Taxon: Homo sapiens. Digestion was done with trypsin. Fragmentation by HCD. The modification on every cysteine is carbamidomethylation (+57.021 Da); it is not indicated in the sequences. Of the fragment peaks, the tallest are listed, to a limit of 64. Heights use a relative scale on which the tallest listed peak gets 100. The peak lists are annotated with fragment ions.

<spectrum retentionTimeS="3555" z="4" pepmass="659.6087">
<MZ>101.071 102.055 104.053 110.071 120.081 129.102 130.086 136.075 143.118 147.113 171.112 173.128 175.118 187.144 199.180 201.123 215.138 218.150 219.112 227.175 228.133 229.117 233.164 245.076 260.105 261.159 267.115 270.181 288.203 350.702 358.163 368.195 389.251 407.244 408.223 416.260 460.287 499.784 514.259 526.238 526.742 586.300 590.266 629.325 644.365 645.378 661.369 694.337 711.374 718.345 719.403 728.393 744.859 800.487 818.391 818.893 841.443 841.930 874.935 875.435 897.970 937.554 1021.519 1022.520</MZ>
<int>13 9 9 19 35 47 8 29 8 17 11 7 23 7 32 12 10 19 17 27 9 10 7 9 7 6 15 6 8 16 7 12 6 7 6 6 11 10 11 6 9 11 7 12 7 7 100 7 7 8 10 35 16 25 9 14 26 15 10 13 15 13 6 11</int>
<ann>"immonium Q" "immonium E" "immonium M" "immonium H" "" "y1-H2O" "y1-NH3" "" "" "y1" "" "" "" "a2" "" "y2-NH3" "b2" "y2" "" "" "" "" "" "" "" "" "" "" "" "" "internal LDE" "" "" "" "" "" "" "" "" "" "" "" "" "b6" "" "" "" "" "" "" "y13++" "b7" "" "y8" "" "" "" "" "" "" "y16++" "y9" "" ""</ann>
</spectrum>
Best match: LTKDGNVLLDEMQIQHPTASLIAK
P(correct): 90%
Elemental formula: C115H195N31O37S; Calculated mass: 2634.4051 Da; Error: +0.2 ppm; Protein match: T-complex protein 1 subunit zeta-2 (CCT6B, Q92526); Protein's organism: Homo sapiens